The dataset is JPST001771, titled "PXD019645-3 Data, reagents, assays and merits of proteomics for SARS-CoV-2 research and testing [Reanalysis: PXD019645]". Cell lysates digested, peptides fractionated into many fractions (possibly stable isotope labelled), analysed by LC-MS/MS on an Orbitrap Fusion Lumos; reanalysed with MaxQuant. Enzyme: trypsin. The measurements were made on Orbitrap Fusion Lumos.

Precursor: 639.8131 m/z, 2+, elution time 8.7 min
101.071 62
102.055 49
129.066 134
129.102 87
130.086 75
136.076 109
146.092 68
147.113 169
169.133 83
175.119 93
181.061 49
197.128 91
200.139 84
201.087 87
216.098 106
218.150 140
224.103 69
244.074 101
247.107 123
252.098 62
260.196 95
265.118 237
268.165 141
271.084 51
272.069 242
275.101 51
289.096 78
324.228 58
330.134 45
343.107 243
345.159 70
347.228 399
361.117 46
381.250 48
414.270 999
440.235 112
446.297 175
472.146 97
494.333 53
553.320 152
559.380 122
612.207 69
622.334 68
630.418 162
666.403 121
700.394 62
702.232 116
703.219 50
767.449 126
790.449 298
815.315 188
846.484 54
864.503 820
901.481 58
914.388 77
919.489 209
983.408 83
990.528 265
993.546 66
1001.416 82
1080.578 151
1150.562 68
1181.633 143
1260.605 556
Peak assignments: 147.113 = y1 +K; 260.196 = y2 +L; 347.228 = y3 +S; 446.297 = y4 +V; 559.380 = y5 +L; 630.418 = y6 +A; 790.449 = y7 +C[+57.0215]; 919.489 = y8 +E; 990.528 = y9 +A; 1150.562 = y10 +C[+57.0215]; 289.096 = b2 +QC[+57.0215]; 129.102 = y1-H2O; 130.086 = y1-NH3; 901.481 = y8-H2O; 271.084 = b2-H2O; 272.069 = b2-NH3; 343.107 = b3-NH3; 472.146 = b4-NH3; 702.232 = b6-H2O; 703.219 = b6-NH3; 815.315 = b7-H2O; 914.388 = b8-H2O; 1001.416 = b9-H2O; 101.071 = a1; 345.159 = int(C[+57.0215]AL); 361.117 = int(C[+57.0215]AE); 102.055 = Imm-E
Top candidate: QC[+57.0215]AEC[+57.0215]ALVSLK
Conf.: near certain
Modified residues: carbamidomethylation on C2 and carbamidomethylation on C5 | Chemical formula: C52H91N15O18S2 | Monoisotopic mass: 1277.6108 Da | Precursor mass error: +0.7 ppm | Explained intensity: 39% | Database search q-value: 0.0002 | Observed mass: 1277.612 Da | Residues the ladder does not order: none
Probably mixed in: EYSQNLTSEPTLLQHR, charge 3, m/z 639.32; its peaks: 175.119 = y1; 440.235 = y3; 553.320 = y4; 666.403 = y5; 767.449 = y6; 864.503 = y7; 993.546 = y8; 1080.578 = y9; 1181.633 = y10